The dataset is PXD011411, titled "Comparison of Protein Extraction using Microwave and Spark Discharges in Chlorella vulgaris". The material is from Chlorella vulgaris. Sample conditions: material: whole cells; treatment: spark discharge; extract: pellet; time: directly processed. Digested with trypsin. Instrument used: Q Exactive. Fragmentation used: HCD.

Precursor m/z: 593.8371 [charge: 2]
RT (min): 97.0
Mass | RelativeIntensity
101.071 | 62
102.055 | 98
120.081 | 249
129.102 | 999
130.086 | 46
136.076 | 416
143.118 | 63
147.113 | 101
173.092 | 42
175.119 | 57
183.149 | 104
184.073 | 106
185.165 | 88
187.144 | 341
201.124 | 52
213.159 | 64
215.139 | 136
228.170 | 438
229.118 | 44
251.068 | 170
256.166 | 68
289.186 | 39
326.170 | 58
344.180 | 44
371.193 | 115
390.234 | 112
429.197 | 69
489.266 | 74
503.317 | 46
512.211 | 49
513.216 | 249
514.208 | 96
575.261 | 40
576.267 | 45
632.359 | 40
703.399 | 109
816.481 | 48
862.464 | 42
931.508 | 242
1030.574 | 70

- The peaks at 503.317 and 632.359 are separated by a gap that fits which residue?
  Measured gap 129.042 versus residue mass 129.043: a match to glutamate (E).

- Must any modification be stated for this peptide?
  Yes. What should be reported: carbamidomethylation on the N-terminus.

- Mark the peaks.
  {"y1 +K": 147.113, "y3 +AA": 289.186, "y4 +T": 390.234, "y5 +I": 503.317, "y6 +E": 632.359, "y7 +A": 703.399, "y8 +L": 816.481, "y9 +D": 931.508, "y10 +V": 1030.574, "b2 +[Carbamidomethyl]-VV": 256.166, "b3 +D": 371.193, "y1-NH3": 130.086, "y2-NH3": 201.124, "a1": 129.102, "a2": 228.170, "int TA": 173.092, "int IT-CO": 187.144, "int IT": 215.139, "int DL": 229.118, "int EIT-H2O": 326.170, "int EIT": 344.180, "int DLAE": 429.197, "imm. E": 102.055}

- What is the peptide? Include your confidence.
  [Carbamidomethyl]-VVDLAEITAAK
Reliability: 85%